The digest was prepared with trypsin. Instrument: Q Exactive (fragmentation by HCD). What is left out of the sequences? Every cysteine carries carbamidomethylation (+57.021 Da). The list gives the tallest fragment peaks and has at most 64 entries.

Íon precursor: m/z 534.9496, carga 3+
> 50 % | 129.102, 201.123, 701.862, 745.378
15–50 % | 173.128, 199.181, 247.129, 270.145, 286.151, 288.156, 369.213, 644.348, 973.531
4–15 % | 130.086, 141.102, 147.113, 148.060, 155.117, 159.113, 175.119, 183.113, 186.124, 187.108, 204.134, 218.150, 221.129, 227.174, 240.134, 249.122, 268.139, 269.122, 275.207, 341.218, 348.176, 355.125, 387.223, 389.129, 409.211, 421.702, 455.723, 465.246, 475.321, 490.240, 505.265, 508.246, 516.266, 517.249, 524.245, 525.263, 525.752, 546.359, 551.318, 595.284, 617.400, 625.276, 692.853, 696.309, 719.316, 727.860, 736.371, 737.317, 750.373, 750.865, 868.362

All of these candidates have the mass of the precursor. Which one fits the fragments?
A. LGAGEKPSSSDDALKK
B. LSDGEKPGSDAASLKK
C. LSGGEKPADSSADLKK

B. Matched b and y ions stand at 3 for A, 11 for B and 6 for C.

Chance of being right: 0.99
Peak identities: y15 2+ 745.378, y14 2+ 701.862, y1-H2O 129.102, b2 201.123, y10 973.531, a2 173.128, y13 2+ 644.348, a3 288.156, y1 147.113, y15-H2O 2+ 736.371, y11 2+ 551.318, y14-H2O 2+ 692.853, y1-NH3 130.086, y2 275.207, y6 617.400, b2-H2O 183.113, SDGE internal 389.129, y4 475.321, y5 546.359